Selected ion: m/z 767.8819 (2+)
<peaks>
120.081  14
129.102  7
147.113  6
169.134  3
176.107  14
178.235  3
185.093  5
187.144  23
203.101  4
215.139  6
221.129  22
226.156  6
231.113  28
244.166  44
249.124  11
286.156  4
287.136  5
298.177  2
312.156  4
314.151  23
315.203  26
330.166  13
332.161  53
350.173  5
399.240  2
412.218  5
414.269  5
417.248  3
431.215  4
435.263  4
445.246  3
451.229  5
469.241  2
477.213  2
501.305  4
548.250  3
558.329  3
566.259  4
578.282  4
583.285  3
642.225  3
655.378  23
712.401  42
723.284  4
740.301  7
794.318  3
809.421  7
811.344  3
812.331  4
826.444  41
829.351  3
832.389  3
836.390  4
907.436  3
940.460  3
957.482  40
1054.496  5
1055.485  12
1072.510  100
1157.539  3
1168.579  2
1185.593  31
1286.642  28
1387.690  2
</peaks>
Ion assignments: y1 +K = 147.113, y2 +P = 244.166, y3 +A = 315.203, y4 +V = 414.269, y5 +S = 501.305, y6 +G = 558.329, y7 +P = 655.378, y8 +G = 712.401, y9 +N = 826.444, y10 +M = 957.482, y11 +D = 1072.510, y12 +I = 1185.593, y13 +T = 1286.642, y14 +T = 1387.690, b2 +FT = 249.124, b3 +T = 350.173, b5 +ID = 578.282, y1-H2O = 129.102, y2-H2O = 226.156, y3-NH3 = 298.177, y9-NH3 = 809.421, y10-NH3 = 940.460, y11-H2O = 1054.496, y11-NH3 = 1055.485, y12-NH3 = 1168.579, b2-H2O = 231.113, b3-H2O = 332.161, b4-H2O = 445.246, a2 = 221.129, int TT-H2O = 185.093, int TI-CO = 187.144, int TT = 203.101, int TI = 215.139, int TID-H2O = 312.156, int TID = 330.166, int PGSVA = 412.218, int TTID = 431.215, imm F = 120.081
ID: FTTIDMNGPGSVAPK (99%)
Modifications: none
Chemical formula: C67H107N17O22S
Backbone bonds with an ion: 14 of 14
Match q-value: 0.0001
From protein: Ribosomal RNA-processing protein 42 (LOC113496362, A0A7E5VSS3)
Position in protein: 250-264
Residues the ladder does not order: none

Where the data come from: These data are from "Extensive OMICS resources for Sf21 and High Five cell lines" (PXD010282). Organisms in this study: Spodoptera frugiperda and Trichoplusia ni. Experimental condition: strain: High Five; material: cells; extract: tryptic peptides, high pH reversed-phase prefractionated; method: MaxQuant Andromeda peak list, HCD FTMS. Proteins were cut into peptides with trypsin. Note that fragments of known charge are reported as if singly charged.